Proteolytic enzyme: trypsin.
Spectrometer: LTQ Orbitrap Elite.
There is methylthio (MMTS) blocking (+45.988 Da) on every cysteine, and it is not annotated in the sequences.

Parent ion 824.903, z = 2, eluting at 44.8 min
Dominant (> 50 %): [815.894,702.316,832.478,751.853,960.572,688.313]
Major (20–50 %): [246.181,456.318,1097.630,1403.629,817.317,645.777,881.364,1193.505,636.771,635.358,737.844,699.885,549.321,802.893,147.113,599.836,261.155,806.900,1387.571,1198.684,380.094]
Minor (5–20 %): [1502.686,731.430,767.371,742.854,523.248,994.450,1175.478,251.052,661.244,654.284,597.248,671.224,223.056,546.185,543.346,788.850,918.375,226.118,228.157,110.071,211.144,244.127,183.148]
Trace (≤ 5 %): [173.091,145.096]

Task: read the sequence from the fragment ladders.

From precursor m/z 824.903 and charge 2+, the neutral mass comes to 1647.791 Da.

The y ladder begins at 19.018 (water plus a proton) and is read from the C-terminus:
y1 147.113: +128.095 = K
y2 246.181: +99.068 = V
y4 456.318: +210.137 = a mass that would fit L/I + P
y5 543.346: +87.028 = S
y7 731.430: +188.084 = a mass that would fit S + T
y8 832.478: +101.048 = T
y9 960.572: +128.094 = K
y10 1097.630: +137.058 = H
y11 1198.684: +101.054 = T
MH+ - last y ion: 450.11 = a gap of unknown composition

b series, read from the N-terminus, beginning at a proton (1.007):
b2 251.052: +250.045 = a mass that would fit C(+45.99) + T
b3 380.094: +129.042 = E
b? 918.375: +538.281 = a gap of unknown composition
b? 1193.505: +275.130 = a mass that would fit F + Q, or K + M(+15.99)
b? 1403.629: +210.124 = a mass that would fit L/I + P
b? 1502.686: +99.057 = V
Last b -> MH+ - H2O (whole peptide): 128.10 = K

Joining the ladders at b 380.094 and y 1198.684: 71.03 = A

Result: [250.045 Da]EATHKT[188.084 Da]S[210.124 Da]VK, incomplete where a mass is shown.

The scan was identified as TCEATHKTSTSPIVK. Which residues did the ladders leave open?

TC(+45.99) accounts for the 250.045 gap (calc. 250.045).
ST accounts for the 188.084 gap (calc. 188.080).
PI accounts for the 210.124 gap (calc. 210.137).
Whole peptide: calculated 1647.796 Da, measured 1647.791.

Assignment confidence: confident
Fragment ions:
110.071: imm(H)
145.096: int(AT-CO)
147.113: y1
173.091: int(AT)
183.148: int(PI-CO)
211.144: int(PI)
223.056: a2
246.181: y2
251.052: b2
380.094: b3
456.318: y4
543.346: y5
549.321: y10^2
597.248: b11^2
599.836: y11^2
635.358: y12^2
636.771: b12-H2O^2
645.777: b12^2
671.224: b6-H2O
699.885: y13^2
702.316: b13^2
731.430: y7
742.854: b14-H2O^2
751.853: b14^2
815.894: precursor-H2O^2
832.478: y8
918.375: b8
960.572: y9
1097.630: y10
1175.478: b11-H2O
1193.505: b11
1198.684: y11
1403.629: b13
1502.686: b14